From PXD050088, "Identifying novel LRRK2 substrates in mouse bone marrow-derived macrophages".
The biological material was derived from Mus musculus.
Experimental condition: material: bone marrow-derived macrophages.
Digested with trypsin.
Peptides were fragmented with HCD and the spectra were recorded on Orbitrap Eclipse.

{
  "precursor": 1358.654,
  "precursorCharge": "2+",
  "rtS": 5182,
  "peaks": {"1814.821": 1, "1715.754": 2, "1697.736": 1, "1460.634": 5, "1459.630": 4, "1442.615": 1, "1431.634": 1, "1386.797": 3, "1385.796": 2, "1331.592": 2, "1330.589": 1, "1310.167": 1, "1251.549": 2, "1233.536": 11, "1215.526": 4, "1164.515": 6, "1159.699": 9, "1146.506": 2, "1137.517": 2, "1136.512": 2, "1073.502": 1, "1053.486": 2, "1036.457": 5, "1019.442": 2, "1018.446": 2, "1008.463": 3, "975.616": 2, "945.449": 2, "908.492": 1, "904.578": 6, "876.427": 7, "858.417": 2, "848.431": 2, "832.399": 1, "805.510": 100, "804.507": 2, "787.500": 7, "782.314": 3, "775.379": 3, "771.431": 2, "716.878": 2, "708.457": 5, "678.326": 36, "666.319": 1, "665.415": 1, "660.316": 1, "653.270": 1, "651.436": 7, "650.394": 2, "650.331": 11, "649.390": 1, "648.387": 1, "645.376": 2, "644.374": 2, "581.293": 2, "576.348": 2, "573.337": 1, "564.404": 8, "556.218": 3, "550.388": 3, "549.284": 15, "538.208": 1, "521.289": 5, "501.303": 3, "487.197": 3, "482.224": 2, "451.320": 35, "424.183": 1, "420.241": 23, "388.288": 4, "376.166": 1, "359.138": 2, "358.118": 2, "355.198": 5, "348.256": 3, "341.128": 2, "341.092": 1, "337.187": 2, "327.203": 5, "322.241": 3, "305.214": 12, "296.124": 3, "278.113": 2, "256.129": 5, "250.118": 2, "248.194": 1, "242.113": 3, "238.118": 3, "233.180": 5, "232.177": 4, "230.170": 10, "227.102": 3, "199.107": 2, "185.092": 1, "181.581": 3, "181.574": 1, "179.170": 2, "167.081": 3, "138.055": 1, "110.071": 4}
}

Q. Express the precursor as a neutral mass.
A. 2715.293 Da, from (m/z − 1.00728) × 2.

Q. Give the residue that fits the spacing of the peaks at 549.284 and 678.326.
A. Measured gap 129.042 versus residue mass 129.043: a match to glutamate (E).

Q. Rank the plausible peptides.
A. [TMTpro]-DEEPTC[Carbamidomethyl]QS[Phospho]PEPSAVPGSLK[TMTpro]
Reliability: 99%

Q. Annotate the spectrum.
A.
451.320 → y(1) +K[TMTpro]
564.404 → y(2) +L
651.436 → y(3) +S
708.457 → y(4) +G
805.510 → y(5) +P
904.578 → y(6) +V
975.616 → y(7) +A
1159.699 → y(9) +PS
1385.796 → y(11) +PE
420.241 → b(1) +[TMTpro]-D
549.284 → b(2) +E
678.326 → b(3) +E
775.379 → b(4) +P
876.427 → b(5) +T
1036.457 → b(6) +C[Carbamidomethyl]
1164.515 → b(7) +Q
787.500 → y(5)-H2O
660.316 → b(3)-H2O
858.417 → b(5)-H2O
1018.446 → b(6)-H2O
1146.506 → b(7)-H2O
1233.536 → b(8)-H3PO4
1330.589 → b(9)-H3PO4
1459.630 → b(10)-H3PO4
521.289 → a(2)
650.331 → a(3)
848.431 → a(5)
1008.463 → a(6)
167.081 → internal PS-H2O
185.092 → internal PS
199.107 → internal PT
227.102 → internal EP
238.118 → internal PSA-H2O
242.113 → internal PGS
256.129 → internal PSA
341.128 → internal PTC[Carbamidomethyl]-H2O
355.198 → internal PSAV
359.138 → internal PTC[Carbamidomethyl]
482.224 → internal PEPSA
487.197 → internal PTC[Carbamidomethyl]Q
581.293 → internal PEPSAV
305.214 → intact tag
1019.442 → b(6)-H2O M+1
1331.592 → b(9)-H3PO4 M+1
1386.797 → y(11) M+1
1460.634 → b(10)-H3PO4 M+1